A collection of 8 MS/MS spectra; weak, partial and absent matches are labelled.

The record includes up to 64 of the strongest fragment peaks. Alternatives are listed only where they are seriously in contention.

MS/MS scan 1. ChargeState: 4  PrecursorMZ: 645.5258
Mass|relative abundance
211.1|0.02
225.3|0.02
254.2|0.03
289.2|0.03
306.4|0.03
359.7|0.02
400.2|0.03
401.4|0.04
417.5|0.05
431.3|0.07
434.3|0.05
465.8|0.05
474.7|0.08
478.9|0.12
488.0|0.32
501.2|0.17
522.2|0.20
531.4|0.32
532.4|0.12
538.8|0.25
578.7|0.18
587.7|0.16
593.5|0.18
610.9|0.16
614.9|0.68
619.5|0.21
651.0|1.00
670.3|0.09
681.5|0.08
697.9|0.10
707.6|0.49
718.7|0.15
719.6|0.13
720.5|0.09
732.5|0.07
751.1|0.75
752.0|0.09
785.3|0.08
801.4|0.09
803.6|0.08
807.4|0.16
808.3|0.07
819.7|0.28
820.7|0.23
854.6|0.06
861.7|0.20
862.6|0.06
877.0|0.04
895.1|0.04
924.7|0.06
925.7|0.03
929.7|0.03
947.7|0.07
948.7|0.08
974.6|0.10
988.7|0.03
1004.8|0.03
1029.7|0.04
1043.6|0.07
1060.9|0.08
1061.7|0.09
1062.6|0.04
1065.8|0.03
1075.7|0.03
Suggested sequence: C(cam)HFTWELSIDDDEM(cam)PDLENR, probability 30%; alternatively C(cam)HFTWELSIDDDE(cam)MPDLENR, probability 10%; alternatively C(cam)HFTWELSIDDDEMPD(cam)LENR, probability 5%; alternatively C(cam)HFTWELSID(cam)DDEMPDLENR, probability 5%; alternatively none of these, probability 50%
The fragments leave the site open.
Interpreted peaks under the best match:
- y2+, 289.2
- y3-H2O+, 400.2
- y3-NH3+, 401.4
- b6++, 431.3
- b7++, 488.0
- y4+, 531.4
- y4+ M+1, 532.4
- b5+, 732.5
- y12-H2O++, 751.1
- y13++, 803.6
- y19+++, 807.4
- y15++, 924.7
- b7+, 974.6
- b8+, 1061.7
- b8+ M+1, 1062.6

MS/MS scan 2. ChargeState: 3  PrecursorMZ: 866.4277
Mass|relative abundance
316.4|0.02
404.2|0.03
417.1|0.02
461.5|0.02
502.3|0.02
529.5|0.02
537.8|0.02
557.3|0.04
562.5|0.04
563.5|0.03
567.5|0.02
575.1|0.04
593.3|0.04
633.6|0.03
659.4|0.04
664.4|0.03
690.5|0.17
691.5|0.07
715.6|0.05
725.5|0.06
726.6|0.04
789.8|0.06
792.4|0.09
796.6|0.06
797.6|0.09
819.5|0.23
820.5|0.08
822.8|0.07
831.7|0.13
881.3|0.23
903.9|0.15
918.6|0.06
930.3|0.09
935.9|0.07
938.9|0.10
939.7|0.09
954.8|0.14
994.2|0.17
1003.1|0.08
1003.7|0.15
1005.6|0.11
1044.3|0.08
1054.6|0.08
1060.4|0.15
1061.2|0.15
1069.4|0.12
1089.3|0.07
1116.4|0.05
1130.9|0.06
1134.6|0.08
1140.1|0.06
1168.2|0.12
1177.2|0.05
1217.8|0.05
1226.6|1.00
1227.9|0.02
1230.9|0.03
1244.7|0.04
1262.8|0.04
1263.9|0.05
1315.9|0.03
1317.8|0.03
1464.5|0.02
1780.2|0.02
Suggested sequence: N(deam)GFSSVQATQLQTTQSVEGATGSAVK, probability 98%
Interpreted peaks:
- y4+, 404.2
- y5+, 461.5
- y6+, 562.5
- y12++, 567.5
- b6+, 593.3
- y14-H2O++, 659.4
- y8+, 690.5
- y8+ M+1, 691.5
- b8+, 792.4
- y9+, 819.5
- y9+ M+1, 820.5
- b16-H2O++, 831.7
- b17-H2O++, 881.3
- y18++, 903.9
- y10+, 918.6
- y19++, 938.9
- b18++, 954.8
- y20-H2O++, 994.2
- y20++, 1003.1
- y11+, 1005.6
- b21-H2O++, 1060.4
- b21++, 1069.4
- b11+, 1134.6
- b25++, 1226.6
- b12-H2O+, 1244.7
- y14-H2O+, 1317.8

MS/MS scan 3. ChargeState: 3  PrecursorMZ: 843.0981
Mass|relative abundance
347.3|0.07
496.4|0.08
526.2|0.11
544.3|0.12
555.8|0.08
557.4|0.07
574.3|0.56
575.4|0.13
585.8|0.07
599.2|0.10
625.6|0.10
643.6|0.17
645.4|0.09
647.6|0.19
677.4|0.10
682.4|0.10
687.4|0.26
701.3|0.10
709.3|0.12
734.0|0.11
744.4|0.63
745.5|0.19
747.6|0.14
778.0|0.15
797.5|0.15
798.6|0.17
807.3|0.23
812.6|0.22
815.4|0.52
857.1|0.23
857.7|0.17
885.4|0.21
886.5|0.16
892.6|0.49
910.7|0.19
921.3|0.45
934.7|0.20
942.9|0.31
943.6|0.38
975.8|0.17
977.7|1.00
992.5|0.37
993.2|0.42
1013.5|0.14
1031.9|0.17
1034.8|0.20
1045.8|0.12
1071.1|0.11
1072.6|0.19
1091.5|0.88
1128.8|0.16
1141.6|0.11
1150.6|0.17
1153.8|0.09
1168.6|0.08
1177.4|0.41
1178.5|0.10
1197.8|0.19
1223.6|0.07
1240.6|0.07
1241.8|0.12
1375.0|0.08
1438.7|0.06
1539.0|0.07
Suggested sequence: VEESVVNQGWITLQEAGINLD(cam)R, probability 70%; alternatively none of these, probability 30%
Interpreted peaks:
- y2+, 347.3
- b5-H2O+, 526.2
- b5+, 544.3
- y4-NH3+, 557.4
- y4+, 574.3
- y4+ M+1, 575.4
- y5+, 687.4
- y6+, 744.4
- y6+ M+1, 745.5
- y7-H2O+, 797.5
- y7+, 815.4
- b15++, 857.1
- b8+, 885.4
- b16++, 892.6
- b17++, 921.3
- y16++, 942.9
- b18++, 977.7
- y17++, 992.5
- b19++, 1034.8
- y9+, 1072.6
- b20++, 1091.5
- b21++, 1177.4
- b11-H2O+, 1223.6
- b11+, 1241.8
- b13-NH3+, 1438.7

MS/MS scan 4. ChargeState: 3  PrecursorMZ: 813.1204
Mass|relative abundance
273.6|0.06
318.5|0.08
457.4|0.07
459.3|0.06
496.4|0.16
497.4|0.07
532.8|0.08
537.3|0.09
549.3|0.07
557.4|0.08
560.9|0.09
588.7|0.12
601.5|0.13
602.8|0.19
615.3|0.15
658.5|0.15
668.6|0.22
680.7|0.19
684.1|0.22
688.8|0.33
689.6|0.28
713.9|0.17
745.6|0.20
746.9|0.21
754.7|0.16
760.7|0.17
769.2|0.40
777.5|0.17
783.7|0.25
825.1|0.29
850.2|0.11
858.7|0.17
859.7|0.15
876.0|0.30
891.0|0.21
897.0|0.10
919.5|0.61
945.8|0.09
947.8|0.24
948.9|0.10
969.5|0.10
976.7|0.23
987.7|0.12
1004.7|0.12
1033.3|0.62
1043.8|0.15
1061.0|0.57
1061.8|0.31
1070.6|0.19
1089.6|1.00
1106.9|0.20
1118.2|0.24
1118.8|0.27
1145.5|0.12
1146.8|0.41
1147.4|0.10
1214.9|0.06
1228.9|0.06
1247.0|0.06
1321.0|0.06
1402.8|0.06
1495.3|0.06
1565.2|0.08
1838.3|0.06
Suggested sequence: not identified

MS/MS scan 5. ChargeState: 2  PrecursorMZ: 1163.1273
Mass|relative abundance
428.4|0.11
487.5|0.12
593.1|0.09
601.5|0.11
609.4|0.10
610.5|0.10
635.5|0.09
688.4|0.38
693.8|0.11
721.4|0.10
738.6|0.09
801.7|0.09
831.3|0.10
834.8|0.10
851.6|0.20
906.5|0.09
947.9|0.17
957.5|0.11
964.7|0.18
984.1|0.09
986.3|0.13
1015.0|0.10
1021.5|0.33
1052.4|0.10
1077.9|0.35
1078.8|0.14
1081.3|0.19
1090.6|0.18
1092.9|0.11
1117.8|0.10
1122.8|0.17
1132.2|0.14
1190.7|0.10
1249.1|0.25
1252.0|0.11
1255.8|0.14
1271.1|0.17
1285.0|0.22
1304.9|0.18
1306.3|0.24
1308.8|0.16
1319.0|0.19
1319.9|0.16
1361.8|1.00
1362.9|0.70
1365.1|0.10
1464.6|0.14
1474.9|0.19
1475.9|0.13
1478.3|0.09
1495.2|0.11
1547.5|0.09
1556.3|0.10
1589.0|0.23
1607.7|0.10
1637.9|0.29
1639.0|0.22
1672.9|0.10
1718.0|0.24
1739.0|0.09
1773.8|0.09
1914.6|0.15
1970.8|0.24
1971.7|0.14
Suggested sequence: (cam)-NLAGPVEIIGNIM(ox)EISNLLNK, probability 60%; alternatively NLAGPVE(cam)IIGNIM(ox)EISNLLNK, probability 10%; alternatively none of these, probability 30%
The fragments leave the site open.
Interpreted peaks under the best match:
- y4+, 487.5
- y5+, 601.5
- b6+, 609.4
- y6+, 688.4
- b7-NH3+, 721.4
- b7+, 738.6
- y7+, 801.7
- b8+, 851.6
- b9-NH3+, 947.9
- y17++, 957.5
- b9+, 964.7
- b10+ or y19++, 1021.5
- y9+ or y20++, 1077.9
- b11-H2O+, 1117.8
- y10+, 1190.7
- y11+, 1304.9
- y12+, 1361.8
- y12+ M+1, 1362.9
- y13+, 1474.9
- y13+ M+1, 1475.9
- b15+, 1637.9
- b15+ M+1, 1639.0

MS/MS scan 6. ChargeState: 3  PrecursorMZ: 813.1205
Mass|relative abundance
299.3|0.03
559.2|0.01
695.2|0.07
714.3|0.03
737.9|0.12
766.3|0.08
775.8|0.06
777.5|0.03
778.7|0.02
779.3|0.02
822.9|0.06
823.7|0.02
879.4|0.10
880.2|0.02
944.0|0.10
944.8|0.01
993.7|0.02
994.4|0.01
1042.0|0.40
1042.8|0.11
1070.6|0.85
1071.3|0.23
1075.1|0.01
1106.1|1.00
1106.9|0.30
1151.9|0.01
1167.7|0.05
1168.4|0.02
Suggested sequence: NLAGPVEIIGNIMEISNLLNK(cam)K, probability 20%; alternatively NLAGPVEIIGNIM(cam)EISNLLNKK, probability 10%; alternatively NLAGPVEIIGNIME(cam)ISNLLNKK, probability 5%; alternatively none of these, probability 65%
The fragments leave the site open.
Interpreted peaks under the best match:
- b3+, 299.3
- y13++ or a8+, 766.3
- b8-NH3+, 777.5
- y14++, 822.9
- y15++ or a9+, 879.4
- y16++, 944.0
- y18++, 1042.0
- y19++, 1070.6
- y20++, 1106.1

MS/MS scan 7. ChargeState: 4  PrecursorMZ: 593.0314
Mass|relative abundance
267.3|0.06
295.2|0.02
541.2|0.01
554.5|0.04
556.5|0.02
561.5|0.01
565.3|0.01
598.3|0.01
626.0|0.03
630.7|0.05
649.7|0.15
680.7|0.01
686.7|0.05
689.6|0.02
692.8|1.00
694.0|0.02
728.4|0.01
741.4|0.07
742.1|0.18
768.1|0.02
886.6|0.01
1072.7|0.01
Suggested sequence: no peptide assigned

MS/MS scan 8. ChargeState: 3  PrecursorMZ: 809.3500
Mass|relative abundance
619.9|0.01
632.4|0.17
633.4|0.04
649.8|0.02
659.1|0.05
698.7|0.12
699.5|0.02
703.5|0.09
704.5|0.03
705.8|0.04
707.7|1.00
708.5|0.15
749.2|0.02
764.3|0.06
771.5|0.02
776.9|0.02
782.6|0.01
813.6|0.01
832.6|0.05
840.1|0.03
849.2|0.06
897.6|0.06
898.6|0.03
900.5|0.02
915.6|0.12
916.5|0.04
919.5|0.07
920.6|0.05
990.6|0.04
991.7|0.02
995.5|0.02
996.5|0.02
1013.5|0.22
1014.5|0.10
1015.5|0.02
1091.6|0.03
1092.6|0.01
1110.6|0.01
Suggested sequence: GSKS(ph)EDSELPPQTASEAPSEGSR, probability 35%; alternatively GS(ph)KSEDSELPPQTASEAPSEGSR, probability 25%; alternatively GSKSEDS(ph)ELPPQTASEAPSEGSR, probability 25%; alternatively none of these, probability 15%
The fragments leave the site open.
Interpreted peaks under the best match:
- y6+, 632.4
- y6+ M+1, 633.4
- y13++, 659.1
- y14-H2O++, 698.7
- y7+, 703.5
- y7+ M+1, 704.5
- y14++, 707.7
- y15++, 764.3
- y8+, 832.6
- b17-H3PO4++, 849.2
- b18-H3PO4++, 897.6
- b9-H3PO4+, 915.6
- b9-H3PO4+ M+1, 916.5
- y9+, 919.5
- y10+, 990.6
- y10+ M+1, 991.7
- b9+, 1013.5
- b9+ M+1, 1014.5
- y11+, 1091.6
- y11+ M+1, 1092.6

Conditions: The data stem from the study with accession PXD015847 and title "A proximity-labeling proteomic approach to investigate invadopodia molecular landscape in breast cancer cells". The sample is from Homo sapiens. The protease used was trypsin. These spectra were measured on LTQ Orbitrap Velos. Fragment tolerance: 0.5 m/z.